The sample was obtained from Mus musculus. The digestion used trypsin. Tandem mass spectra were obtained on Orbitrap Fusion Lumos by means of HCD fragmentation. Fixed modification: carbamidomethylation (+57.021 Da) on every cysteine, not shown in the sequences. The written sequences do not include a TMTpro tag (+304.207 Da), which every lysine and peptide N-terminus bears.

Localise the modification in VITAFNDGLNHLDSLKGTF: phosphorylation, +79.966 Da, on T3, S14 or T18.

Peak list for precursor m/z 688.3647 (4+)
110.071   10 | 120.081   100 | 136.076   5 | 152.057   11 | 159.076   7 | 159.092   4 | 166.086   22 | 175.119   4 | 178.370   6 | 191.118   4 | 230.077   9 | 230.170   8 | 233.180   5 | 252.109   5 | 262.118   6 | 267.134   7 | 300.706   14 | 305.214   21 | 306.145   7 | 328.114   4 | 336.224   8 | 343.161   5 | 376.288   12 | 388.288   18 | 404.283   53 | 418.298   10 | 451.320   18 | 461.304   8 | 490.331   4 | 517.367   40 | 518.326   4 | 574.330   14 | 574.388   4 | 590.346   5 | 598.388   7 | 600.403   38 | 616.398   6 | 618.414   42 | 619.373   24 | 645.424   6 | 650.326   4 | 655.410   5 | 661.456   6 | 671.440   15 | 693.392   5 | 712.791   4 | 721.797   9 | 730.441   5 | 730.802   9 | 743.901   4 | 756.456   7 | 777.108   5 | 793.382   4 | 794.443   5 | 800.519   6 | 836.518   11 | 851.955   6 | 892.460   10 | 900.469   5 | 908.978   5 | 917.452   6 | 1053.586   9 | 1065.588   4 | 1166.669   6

The site is S14: VITAFNDGLNHLDS[Phospho]LKGTF. S14, not T18, is consistent with y2 at 267.134 and y4 at 756.456. For b3 at 618.414, b5 at 836.518 and b7 at 1065.588, S14 gives a match and placement on T3 gives none.

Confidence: 0.98
Ion assignments: 110.071 = imm H; 120.081 = imm F; 159.076 = internal-GT; 166.086 = y1; 230.077 = internal-ND; 252.109 = internal-NH; 262.118 = internal-FN; 267.134 = y2; 305.214 = tag ion; 306.145 = y3-H2O; 376.288 = a1; 404.283 = b1; 490.331 = internal-KG; 517.367 = b2; 600.403 = b3-H2O; 618.414 = b3; 671.440 = b4-H2O; 743.901 = b11 2+; 756.456 = y4; 794.443 = y12-H3PO4 2+; 836.518 = b5; 851.955 = y13-H3PO4 2+; 892.460 = b14-H3PO4 2+; 908.978 = y14-H3PO4 2+; 1053.586 = y7-H3PO4; 1065.588 = b7; 1166.669 = y8-H3PO4